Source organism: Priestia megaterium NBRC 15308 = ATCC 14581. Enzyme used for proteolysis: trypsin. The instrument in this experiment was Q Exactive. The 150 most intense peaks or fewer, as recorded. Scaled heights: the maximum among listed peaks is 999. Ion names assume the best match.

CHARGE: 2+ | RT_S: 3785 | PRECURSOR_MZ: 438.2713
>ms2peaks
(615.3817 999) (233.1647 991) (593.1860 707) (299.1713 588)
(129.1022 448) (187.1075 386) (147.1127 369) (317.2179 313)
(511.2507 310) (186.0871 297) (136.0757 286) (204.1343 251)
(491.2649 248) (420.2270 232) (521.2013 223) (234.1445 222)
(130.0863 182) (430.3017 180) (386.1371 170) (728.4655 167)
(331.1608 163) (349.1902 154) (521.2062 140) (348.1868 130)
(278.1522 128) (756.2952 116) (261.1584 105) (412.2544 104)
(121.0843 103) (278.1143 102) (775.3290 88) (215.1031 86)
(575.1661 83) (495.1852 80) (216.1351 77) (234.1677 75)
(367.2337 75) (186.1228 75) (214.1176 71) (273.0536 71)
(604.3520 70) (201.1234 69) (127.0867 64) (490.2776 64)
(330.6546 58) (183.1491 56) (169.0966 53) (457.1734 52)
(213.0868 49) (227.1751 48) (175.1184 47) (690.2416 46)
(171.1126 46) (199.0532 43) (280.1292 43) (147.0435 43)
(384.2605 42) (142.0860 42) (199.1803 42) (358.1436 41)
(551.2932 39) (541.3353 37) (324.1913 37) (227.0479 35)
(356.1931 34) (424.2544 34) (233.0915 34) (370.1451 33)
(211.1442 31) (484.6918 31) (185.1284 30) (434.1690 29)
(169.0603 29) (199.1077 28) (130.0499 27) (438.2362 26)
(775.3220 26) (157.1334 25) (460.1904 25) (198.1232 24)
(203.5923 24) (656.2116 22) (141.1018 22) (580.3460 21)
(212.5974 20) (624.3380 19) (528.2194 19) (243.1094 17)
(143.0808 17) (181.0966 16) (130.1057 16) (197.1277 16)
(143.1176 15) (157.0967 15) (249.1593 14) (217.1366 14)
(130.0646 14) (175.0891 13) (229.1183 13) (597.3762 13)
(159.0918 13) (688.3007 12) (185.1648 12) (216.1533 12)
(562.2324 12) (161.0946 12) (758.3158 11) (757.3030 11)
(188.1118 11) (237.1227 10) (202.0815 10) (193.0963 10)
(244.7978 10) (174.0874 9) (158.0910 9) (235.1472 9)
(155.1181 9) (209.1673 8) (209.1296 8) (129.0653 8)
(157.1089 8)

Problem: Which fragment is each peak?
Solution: 129.1022 -> y(1)-18; 130.0863 -> y(1)-17; 147.1127 -> y(1); 186.1228 -> y(2)-18; 187.1075 -> y(2)-17; 188.1118 -> y(2)-17 iso1; 204.1343 -> y(2); 233.1647 -> a(2); 234.1677 -> a(2) iso1; 261.1584 -> b(2); 299.1713 -> LGQ internal; 317.2179 -> y(3); 412.2544 -> LGQL internal; 430.3017 -> y(4); 541.3353 -> y(5)-17; 615.3817 -> y(6); 728.4655 -> y(7)

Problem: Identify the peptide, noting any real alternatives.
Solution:
1) FLGQLLGK - firm

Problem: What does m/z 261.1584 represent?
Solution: The ion b(2) accounts for m/z 261.1584: the first 2 residues (FL), charge 1+.

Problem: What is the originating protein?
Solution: Phosphoenolpyruvate carboxylase (ppc, A0A0B6AKH4), residues 22 to 29.

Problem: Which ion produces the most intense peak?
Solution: m/z 615.3817, ion y(6), the last 6 residues (GQLLGK), charge 1+.